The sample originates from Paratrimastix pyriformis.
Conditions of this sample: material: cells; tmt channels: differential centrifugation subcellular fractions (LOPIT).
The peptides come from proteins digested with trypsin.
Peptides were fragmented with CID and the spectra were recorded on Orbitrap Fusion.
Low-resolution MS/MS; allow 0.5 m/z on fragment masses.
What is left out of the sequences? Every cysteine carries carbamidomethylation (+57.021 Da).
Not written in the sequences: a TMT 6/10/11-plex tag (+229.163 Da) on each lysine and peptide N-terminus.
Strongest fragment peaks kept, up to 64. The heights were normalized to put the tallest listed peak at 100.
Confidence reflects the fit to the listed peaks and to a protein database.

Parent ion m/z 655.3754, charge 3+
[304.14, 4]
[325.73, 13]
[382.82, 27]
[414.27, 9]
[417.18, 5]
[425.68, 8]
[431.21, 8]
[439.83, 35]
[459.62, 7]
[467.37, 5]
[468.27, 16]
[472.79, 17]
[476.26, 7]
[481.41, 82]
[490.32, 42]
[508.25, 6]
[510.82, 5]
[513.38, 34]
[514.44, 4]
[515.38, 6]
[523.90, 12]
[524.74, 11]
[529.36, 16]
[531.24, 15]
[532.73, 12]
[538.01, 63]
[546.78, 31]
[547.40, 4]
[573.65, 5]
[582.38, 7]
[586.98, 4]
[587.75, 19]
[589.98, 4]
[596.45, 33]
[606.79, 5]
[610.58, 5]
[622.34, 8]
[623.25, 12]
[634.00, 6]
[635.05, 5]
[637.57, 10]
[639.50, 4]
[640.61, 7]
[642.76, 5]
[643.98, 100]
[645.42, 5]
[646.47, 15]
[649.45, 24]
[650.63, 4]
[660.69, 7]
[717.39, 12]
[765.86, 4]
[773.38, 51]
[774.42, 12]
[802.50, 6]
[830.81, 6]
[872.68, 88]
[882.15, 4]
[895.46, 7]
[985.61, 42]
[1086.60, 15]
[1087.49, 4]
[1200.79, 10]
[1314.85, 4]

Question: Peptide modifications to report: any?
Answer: No reportable modification.

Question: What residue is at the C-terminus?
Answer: Arginine, written R.

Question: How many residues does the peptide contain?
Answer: 15 residues.

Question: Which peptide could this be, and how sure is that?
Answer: ALVHNNTLVELNLER [very strong]

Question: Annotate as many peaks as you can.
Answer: 304.14 [y2]; 325.73 [b4(2+)]; 382.82 [b5(2+)]; 414.27 [b2]; 417.18 [y3]; 439.83 [b6(2+)]; 481.41 [b7-18(2+)]; 490.32 [b7(2+)]; 513.38 [b3]; 514.44 [b3 isotope]; 531.24 [y4]; 538.01 [b8-18(2+)]; 546.78 [b8(2+)]; 587.75 [b9-18(2+) or b9-17(2+)]; 596.45 [b9(2+)]; 622.34 [a4]; 717.39 [b11(2+) or y12-18(2+)]; 773.38 [y6]; 895.46 [b14(2+)]; 985.61 [y8]; 1086.60 [y9]; 1087.49 [y9 isotope]; 1200.79 [y10]

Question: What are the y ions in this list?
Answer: y2, y3, y4, y6, y8, y9 and y10.

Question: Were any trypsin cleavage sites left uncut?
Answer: No, none.

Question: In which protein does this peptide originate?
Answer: Ubiquitinconjugating enzyme subfamily protein (PAPYR_6789, A0ABQ8UK41), residues 995 to 1009.